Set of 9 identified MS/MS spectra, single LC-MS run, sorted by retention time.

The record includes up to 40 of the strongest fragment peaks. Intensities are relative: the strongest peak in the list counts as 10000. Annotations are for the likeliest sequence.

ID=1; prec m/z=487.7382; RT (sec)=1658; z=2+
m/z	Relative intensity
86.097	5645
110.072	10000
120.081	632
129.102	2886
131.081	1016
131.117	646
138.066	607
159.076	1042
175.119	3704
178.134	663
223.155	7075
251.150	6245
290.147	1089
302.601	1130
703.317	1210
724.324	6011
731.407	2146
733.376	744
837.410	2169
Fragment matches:
175.119	y1
290.147	y2
724.324	y6
837.410	y7
251.150	b2
223.155	a2
131.081	int. TG-CO
159.076	int. TG
86.097	imm. L/I
110.072	imm. H
120.081	imm. F
First choice: HLTGFEDR
Confidence: very high, 99%
Other contenders: none found
Elemental formula: C42H63N13O14
Backbone bonds with an ion: 4 of 7
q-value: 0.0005

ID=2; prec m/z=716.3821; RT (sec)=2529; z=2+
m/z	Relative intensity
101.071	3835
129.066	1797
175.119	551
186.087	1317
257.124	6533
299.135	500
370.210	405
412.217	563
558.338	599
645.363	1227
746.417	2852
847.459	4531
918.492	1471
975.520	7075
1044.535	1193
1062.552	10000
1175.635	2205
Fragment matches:
175.119	y1
558.338	y6
645.363	y7
746.417	y8
847.459	y9
918.492	y10
975.520	y11
1062.552	y12
1175.635	y13
129.066	b2
257.124	b3
370.210	b4
1044.535	y12-H2O
101.071	a2
186.087	int. GQ
First choice: AGQLSGATTSGAAALR
Confidence: very high, 99%
Other contenders: none found
Elemental formula: C58H102N20O22
Backbone bonds with an ion: 10 of 15
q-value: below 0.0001

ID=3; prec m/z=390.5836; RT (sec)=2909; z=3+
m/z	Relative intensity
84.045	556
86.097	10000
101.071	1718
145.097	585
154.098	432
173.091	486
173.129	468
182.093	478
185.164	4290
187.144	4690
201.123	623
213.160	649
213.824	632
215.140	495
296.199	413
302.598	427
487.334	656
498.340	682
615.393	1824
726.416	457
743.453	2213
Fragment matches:
487.334	y4
615.393	y5
743.453	y6
213.160	b2
726.416	y6-NH3
296.199	b3-H2O
185.164	a2
173.129	int. VT-CO
187.144	int. TL-CO
201.123	int. VT
215.140	int. TL
84.045	imm. Q-NH3
86.097	imm. L/I
101.071	imm. Q
First choice: IVTLQQALRK
Confidence: high, 90%
Other contenders: none found
Elemental formula: C52H96N16O14
Backbone bonds with an ion: 4 of 9
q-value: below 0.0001

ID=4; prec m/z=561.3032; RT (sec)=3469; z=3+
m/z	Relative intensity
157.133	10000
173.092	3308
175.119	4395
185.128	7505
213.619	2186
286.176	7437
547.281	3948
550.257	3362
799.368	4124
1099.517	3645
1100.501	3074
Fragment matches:
175.119	y1
547.281	y5
799.368	y7
1099.517	y11
550.257	y11(2+)
185.128	b2
286.176	b3
157.133	a2
173.092	int. AT
First choice: LATALLSGGVHDGDTVR
Confidence: high, 90%
Other contenders: none found
Elemental formula: C71H120N22O25
Backbone bonds with an ion: 6 of 16
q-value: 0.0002

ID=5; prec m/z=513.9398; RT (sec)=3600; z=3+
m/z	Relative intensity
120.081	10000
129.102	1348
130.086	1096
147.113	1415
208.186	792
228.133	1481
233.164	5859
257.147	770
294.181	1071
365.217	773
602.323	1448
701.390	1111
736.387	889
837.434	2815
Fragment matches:
147.113	y1
294.181	y2
365.217	y3
736.387	y6
837.434	y7
129.102	y1-H2O
130.086	y1-NH3
233.164	a2
120.081	imm. F
First choice: FIAENKTELEAFK
Confidence: high, 90%
Other contenders: none found
Elemental formula: C71H110N16O22
Backbone bonds with an ion: 5 of 12
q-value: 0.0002

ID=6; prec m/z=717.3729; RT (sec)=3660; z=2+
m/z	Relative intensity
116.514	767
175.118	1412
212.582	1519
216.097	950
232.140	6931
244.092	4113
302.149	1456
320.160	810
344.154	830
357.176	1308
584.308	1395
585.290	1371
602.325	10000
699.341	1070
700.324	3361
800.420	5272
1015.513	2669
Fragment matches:
175.118	y1
232.140	y2
800.420	y8
1015.513	y10
320.160	b3
302.149	b3-H2O
216.097	int. SQ
First choice: AFTVSQPDTLAAGR
Confidence: high, 90%
Other contenders: none found
Elemental formula: C62H100N18O21
Backbone bonds with an ion: 5 of 13
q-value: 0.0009

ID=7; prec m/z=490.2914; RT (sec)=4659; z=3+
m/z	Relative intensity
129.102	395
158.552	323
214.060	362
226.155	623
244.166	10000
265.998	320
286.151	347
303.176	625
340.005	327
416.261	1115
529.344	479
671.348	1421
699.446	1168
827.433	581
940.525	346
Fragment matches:
303.176	y3
416.261	y4
529.344	y5
699.446	y7
671.348	b6
827.433	b8
940.525	b9
286.151	y3-NH3
First choice: RLTGNEVGLLLGAR
Confidence: high, 90%
Other contenders: none found
Elemental formula: C63H113N21O19
Backbone bonds with an ion: 6 of 13
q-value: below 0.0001

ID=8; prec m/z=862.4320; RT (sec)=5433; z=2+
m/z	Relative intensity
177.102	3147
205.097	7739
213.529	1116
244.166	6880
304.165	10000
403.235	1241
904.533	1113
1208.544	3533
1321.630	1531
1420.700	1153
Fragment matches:
244.166	y2
1208.544	y10
1321.630	y11
1420.700	y12
205.097	b2
304.165	b3
403.235	b4
177.102	a2
First choice: GFVVLDSYNQELDPK
Confidence: high, 90%
Other contenders: none found
Elemental formula: C78H118N18O26
Backbone bonds with an ion: 5 of 14
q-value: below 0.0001

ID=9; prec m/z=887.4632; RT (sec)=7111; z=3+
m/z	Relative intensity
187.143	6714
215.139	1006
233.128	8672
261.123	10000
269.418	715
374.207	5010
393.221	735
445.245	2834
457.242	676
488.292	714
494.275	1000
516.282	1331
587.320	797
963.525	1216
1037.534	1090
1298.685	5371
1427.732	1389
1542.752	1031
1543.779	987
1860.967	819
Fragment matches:
393.221	y3
494.275	y4
963.525	y8
1298.685	y11
1427.732	y12
1542.752	y13
215.139	b2
457.242	b4-H2O
187.143	a2
374.207	int. IPY
445.245	int. PYLA
516.282	int. PYLAA
587.320	int. PYLAAA
First choice: TIPYLAAAGLFDEPTHEQLVTAFR
Confidence: high, 90%
Other contenders: none found
Elemental formula: C123H186N30O36
Backbone bonds with an ion: 7 of 23
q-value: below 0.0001

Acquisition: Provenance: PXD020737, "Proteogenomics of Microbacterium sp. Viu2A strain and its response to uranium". The sample is from Microbacterium sp. Protease used: trypsin. The instrument used was Q Exactive HF.